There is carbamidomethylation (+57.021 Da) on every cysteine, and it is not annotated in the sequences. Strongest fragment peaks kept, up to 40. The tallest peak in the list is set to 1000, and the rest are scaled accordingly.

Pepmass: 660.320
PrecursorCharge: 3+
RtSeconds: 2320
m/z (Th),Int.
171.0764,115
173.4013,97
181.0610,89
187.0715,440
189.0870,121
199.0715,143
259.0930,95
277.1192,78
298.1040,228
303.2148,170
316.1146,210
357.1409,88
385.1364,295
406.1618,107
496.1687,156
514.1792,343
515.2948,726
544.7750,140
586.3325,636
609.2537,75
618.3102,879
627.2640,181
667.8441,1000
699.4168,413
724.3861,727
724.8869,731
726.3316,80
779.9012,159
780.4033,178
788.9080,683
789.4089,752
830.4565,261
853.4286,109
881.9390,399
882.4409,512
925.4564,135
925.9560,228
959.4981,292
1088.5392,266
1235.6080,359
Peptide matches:
1. ESGEELVFEEMLAPDRK: very high
Modifications: none
Bonds covered: 14 of 16
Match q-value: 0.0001
Source protein: RNA-binding protein KhpB (khpB, A0A0D8FT43)
Order not shown by the fragments: P14-D15, R16-K17
Fragment ions: 303.2148 -> y2, 515.2948 -> y4, 586.3325 -> y5, 699.4168 -> y6, 830.4565 -> y7, 959.4981 -> y8, 1088.5392 -> y9, 544.7750 -> y9^2, 1235.6080 -> y10, 618.3102 -> y10^2, 667.8441 -> y11^2, 724.3861 -> y12^2, 788.9080 -> y13^2, 853.4286 -> y14^2, 881.9390 -> y15^2, 925.4564 -> y16^2, 779.9012 -> y13-H2O^2, 199.0715 -> b2-H2O, 385.1364 -> b4-H2O, 514.1792 -> b5-H2O, 627.2640 -> b6-H2O, 726.3316 -> b7-H2O, 189.0870 -> a2, 187.0715 -> int. GE, 259.0930 -> int. EE, 277.1192 -> int. FE, 298.1040 -> int. GEE-H2O, 316.1146 -> int. GEE, 406.1618 -> int. FEE, 724.8869 -> y12^2 13C, 780.4033 -> y13-H2O^2 13C, 789.4089 -> y13^2 13C, 882.4409 -> y15^2 13C, 925.9560 -> y16^2 13C

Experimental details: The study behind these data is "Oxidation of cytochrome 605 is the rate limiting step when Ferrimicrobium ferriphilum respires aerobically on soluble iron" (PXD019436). Sample source (organism): Ferrimicrobium acidiphilum DSM 19497. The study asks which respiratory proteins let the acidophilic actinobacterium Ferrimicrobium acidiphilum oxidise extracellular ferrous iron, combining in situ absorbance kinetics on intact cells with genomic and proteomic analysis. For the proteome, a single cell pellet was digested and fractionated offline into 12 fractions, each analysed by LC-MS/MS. Experimental condition: run type: fraction series; strain: DSM 19497; material: cells; fraction: basic reverse phase fraction 06. The proteins underwent trypsin digestion. For these measurements the instrument was Orbitrap Fusion and fragmentation was done by HCD.